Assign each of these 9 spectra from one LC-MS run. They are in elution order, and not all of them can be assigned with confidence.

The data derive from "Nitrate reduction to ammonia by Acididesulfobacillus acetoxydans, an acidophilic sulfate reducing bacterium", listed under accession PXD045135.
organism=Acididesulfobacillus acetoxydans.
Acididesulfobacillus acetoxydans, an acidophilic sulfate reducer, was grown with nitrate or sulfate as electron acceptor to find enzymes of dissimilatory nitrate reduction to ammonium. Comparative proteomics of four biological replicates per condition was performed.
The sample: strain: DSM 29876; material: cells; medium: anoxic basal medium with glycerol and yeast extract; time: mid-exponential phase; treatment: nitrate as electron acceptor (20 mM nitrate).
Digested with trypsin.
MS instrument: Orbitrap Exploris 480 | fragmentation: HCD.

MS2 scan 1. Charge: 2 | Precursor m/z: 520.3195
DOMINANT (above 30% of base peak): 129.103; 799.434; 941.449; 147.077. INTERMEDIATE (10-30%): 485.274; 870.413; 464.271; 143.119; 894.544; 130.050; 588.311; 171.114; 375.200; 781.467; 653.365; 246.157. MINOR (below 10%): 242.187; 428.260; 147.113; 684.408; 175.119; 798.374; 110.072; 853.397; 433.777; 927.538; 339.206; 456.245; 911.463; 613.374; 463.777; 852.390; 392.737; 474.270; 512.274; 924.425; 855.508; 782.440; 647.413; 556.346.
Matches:
  IAAHTLSAKK - 0.90
Mass error: +5.6 ppm
Fragment ions: 147.113 = y1; 647.413 = y6; 392.737 = y7^2; 855.508 = y8; 428.260 = y8^2; 463.777 = y9^2; 129.103 = y1-H2O; 110.072 = imm. H

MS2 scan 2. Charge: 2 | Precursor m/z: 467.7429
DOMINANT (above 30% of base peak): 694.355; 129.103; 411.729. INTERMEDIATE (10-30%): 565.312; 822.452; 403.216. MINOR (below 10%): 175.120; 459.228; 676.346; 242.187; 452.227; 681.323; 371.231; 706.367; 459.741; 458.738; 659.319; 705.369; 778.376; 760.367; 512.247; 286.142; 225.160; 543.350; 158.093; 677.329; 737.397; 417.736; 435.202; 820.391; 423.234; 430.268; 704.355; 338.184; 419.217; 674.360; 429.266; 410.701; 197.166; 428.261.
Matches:
  PREEFTR - 0.85
Mass error: +4.7 ppm
Fragment ions: 175.120 = y1; 423.234 = y3; 681.323 = y5; 419.217 = y6^2; 512.247 = b4; 659.319 = b5; 760.367 = b6; 158.093 = y1-NH3; 820.391 = y6-NH3; 410.701 = y6-NH3^2; 458.738 = precursor-H2O^2; 459.228 = precursor-NH3^2

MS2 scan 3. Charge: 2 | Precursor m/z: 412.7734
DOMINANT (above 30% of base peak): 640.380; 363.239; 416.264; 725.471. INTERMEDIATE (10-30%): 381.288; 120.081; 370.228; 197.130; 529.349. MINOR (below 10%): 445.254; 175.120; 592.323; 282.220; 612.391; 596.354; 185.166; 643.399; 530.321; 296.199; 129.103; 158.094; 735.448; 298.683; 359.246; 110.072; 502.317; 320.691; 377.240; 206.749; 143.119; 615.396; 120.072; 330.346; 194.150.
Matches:
  VIT(-h2o)LGALR - 0.90
Mass error: +5.2 ppm
Fragment ions: 175.120 = y1; 359.246 = y3; 416.264 = y4; 529.349 = y5; 612.391 = y6; 725.471 = y7; 363.239 = y7^2; 296.199 = b3; 158.094 = y1-NH3; 185.166 = a2; 197.130 = internal-IT(-h2o)

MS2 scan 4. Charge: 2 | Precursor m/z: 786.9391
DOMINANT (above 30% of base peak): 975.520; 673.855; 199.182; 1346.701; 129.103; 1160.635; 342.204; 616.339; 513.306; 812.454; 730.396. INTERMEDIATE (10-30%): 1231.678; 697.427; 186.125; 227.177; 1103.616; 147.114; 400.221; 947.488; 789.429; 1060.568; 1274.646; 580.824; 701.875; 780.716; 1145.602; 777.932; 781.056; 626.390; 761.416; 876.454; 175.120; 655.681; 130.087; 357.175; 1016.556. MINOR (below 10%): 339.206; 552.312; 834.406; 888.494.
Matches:
  LIDAGKYDAIIN(-nh3)GVK - 0.70
Fragment ions: 147.114 = y1; 400.221 = y4; 513.306 = y5; 626.390 = y6; 697.427 = y7; 812.454 = y8; 975.520 = y9; 1103.616 = y10; 552.312 = y10^2; 1160.635 = y11; 580.824 = y11^2; 1231.678 = y12; 616.339 = y12^2; 1346.701 = y13; 673.855 = y13^2; 730.396 = y14^2; 227.177 = b2; 342.204 = b3; 761.416 = b7; 876.454 = b8; 947.488 = b9; 1060.568 = b10; 129.103 = y1-H2O; 130.087 = y1-NH3; 199.182 = a2; 777.932 = precursor-H2O^2; 186.125 = internal-GK

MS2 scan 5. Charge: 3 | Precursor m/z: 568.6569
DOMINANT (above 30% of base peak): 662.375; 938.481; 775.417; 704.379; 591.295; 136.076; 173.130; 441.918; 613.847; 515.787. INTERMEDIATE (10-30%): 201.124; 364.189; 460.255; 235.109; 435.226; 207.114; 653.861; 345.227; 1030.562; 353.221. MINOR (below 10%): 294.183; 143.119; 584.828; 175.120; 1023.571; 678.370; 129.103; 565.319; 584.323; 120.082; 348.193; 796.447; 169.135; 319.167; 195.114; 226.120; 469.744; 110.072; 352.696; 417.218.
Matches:
  (pyro)-EVGLPPVPQMVFRPR - 0.30
Fragment ions: 175.120 = y1; 1030.562 = y8; 515.787 = y8^2; 565.319 = y9^2; 613.847 = y10^2; 662.375 = y11^2; 653.861 = y11-NH3^2; 460.255 = b5-H2O; 294.183 = internal-PPV; 120.082 = imm. F

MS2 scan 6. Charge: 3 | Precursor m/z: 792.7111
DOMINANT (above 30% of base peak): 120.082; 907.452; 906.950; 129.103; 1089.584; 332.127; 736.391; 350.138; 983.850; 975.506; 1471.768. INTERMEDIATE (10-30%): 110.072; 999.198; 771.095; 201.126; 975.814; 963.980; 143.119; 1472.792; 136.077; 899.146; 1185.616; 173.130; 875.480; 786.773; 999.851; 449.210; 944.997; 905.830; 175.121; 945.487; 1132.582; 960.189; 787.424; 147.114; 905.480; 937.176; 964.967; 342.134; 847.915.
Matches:
  DSFVNPEDPDAVDVAMAKEGLR picked at isotope +1 - 0.70
  DSFVN(deam)PEDPDAVDVAMAKEGLR - 0.20
Fragment ions under the best match: 175.121 = y1; 875.480 = y8; 1089.584 = y10; 1471.768 = y14; 736.391 = y14^2; 906.950 = y17^2; 963.980 = y18^2; 350.138 = b3; 449.210 = b4; 787.424 = y7-NH3; 332.127 = b3-H2O; 342.134 = internal-PED; 120.082 = imm. F; 907.452 = y17^2 isotope

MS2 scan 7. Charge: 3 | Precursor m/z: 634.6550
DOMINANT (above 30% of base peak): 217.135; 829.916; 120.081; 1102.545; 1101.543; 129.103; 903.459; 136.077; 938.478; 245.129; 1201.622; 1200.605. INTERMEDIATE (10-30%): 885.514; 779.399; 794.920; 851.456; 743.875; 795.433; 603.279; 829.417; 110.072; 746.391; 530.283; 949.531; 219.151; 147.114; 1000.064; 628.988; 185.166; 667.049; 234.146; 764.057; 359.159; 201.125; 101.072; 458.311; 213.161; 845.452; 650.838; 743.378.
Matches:
  PFTAADVVYSFNREASK - 0.99
Mass error: +5.9 ppm
Fragment ions: 147.114 = y1; 234.146 = y2; 851.456 = y7; 938.478 = y8; 1101.543 = y9; 1200.605 = y10; 743.378 = y13^2; 829.417 = y15^2; 245.129 = b2; 603.279 = b6; 129.103 = y1-H2O; 217.135 = a2; 628.988 = precursor-NH3^3; 359.159 = internal-TAAD; 120.081 = imm. F; 136.077 = imm. Y; 743.875 = y13^2 isotope; 1102.545 = y9 isotope

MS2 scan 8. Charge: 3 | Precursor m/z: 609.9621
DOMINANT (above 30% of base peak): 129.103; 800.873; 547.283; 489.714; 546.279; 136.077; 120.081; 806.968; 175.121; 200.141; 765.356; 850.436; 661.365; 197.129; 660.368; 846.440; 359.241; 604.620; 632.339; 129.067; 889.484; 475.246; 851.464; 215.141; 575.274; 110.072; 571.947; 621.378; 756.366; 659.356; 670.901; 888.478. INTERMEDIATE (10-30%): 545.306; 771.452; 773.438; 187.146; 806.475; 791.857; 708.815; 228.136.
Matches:
  NLAIVEQGDAFSADLAR + a potassium ion in place of a proton (+37.956 Da) (site open) - 0.90
Fragment ions: 175.121 = y1; 359.241 = y3; 545.306 = y5; 632.339 = y6; 850.436 = y8; 708.815 = y13^2; 765.356 = y14^2; 800.873 = y15^2; 571.947 = y16^3; 228.136 = b2; 200.141 = a2; 120.081 = imm. F

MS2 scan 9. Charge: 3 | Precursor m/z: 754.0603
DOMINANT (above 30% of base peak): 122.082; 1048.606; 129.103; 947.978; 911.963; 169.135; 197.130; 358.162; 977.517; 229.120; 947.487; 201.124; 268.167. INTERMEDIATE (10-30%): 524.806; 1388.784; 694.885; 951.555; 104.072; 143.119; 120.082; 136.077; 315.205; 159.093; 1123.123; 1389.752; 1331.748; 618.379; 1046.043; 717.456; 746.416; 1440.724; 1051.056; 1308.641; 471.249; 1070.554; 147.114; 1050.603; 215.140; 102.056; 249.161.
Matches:
  GIPVAPADVPVYNPAFDVTPAK plus a sodium ion in place of a proton (+21.982 Da), site not determined - 0.40
Fragment ions: 147.114 = y1; 315.205 = y3; 1440.724 = y13; 911.963 = y17^2; 947.487 = y18^2; 268.167 = b3; 129.103 = y1-H2O; 201.124 = y2-NH3; 249.161 = y5-H2O^2; 143.119 = a2; 120.082 = imm. F; 136.077 = imm. Y